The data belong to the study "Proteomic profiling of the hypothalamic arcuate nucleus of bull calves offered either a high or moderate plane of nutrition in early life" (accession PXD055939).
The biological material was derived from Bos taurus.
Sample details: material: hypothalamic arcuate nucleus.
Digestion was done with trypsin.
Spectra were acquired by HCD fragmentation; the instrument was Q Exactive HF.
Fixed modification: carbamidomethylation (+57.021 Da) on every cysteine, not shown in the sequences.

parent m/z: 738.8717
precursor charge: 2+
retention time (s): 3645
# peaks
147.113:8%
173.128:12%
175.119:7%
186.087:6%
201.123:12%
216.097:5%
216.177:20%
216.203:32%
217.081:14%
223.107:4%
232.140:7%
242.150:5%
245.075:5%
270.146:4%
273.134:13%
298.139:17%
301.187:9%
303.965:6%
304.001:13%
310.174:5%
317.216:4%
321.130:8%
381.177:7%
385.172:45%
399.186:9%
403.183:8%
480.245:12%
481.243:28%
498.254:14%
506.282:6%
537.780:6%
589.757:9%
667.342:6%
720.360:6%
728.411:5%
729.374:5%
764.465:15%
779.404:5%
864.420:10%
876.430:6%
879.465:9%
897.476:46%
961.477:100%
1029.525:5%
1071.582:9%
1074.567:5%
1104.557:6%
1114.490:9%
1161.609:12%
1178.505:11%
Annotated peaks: y1 +R at 175.12 | y2 +G at 232.14 | y8 at 864.42 | y9 +P at 961.48 | y9(2+) at 481.24 | y10 +L at 1074.57 | y10(2+) at 537.78 | b2 +DT at 217.08 | b4 +VS at 403.18 | y9-64 at 897.48 | b3-18 at 298.14 | b4-18 at 385.17 | b5-18 at 498.25 | int(TV-28) at 173.13 | int(TV) at 201.12 | int(ALG) at 242.15 | int(PAT) at 270.15 | int(PATE) at 399.19
Leading candidate: DTVSLPATEM[Oxidation]ALGR
Assignment confidence: confident
Modified residues: oxidation on M10
Molecular formula: C61H105N17O23S
Monoisotopic mass: 1475.7290 Da
Bonds covered: 6 of 13
Source protein: Microtubule-associated protein 4 (MAP4, P36225)